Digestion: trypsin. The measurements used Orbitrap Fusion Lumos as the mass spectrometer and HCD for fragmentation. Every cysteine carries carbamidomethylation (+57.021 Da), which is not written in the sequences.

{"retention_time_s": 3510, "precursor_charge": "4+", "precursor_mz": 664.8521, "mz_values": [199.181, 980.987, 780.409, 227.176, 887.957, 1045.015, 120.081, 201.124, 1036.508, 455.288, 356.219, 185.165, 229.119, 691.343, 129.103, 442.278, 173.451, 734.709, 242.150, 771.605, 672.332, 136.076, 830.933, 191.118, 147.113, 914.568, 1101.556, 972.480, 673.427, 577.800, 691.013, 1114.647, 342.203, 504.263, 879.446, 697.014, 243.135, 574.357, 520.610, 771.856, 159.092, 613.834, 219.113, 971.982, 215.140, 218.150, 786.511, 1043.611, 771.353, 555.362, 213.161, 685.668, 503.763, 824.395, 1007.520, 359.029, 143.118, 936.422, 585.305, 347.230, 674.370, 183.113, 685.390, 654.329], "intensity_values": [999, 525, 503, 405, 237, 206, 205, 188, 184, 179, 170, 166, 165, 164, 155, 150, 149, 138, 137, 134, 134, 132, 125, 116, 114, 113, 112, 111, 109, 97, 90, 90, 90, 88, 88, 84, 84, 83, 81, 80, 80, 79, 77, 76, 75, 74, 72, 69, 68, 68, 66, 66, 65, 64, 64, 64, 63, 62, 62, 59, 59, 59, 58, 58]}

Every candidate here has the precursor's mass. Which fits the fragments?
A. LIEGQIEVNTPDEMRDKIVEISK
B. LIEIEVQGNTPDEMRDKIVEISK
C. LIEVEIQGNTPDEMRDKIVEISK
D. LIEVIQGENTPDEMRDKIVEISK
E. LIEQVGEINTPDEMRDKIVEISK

Pick D, LIEVIQGENTPDEMRDKIVEISK. Matched b and y ions stand at 9 for A, 9 for B, 12 for C, 16 for D and 9 for E.

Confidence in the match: 99%
Assignments: y(1) = 147.113; y(3) = 347.230; y(11)^2 = 674.370; y(13)^2 = 780.409; y(13)^3 = 520.610; y(14)^2 = 830.933; y(15)^2 = 887.957; y(17)^2 = 980.987; y(17)^3 = 654.329; y(18)^2 = 1045.015; y(18)^3 = 697.014; y(19)^2 = 1101.556; y(19)^3 = 734.709; b(2) = 227.176; b(3) = 356.219; b(4) = 455.288; y(1)-H2O = 129.103; y(15)-NH3^2 = 879.446; y(17)-H2O^2 = 971.982; y(17)-NH3^2 = 972.480; y(18)-NH3^2 = 1036.508; a(2) = 199.181; IS-H2O internal = 183.113; VI-CO internal = 185.165; IS internal = 201.124; VI internal = 213.161; IE-CO internal = 215.140; EV internal = 229.119; IQ internal = 242.150; IE internal = 243.135; IEV internal = 342.203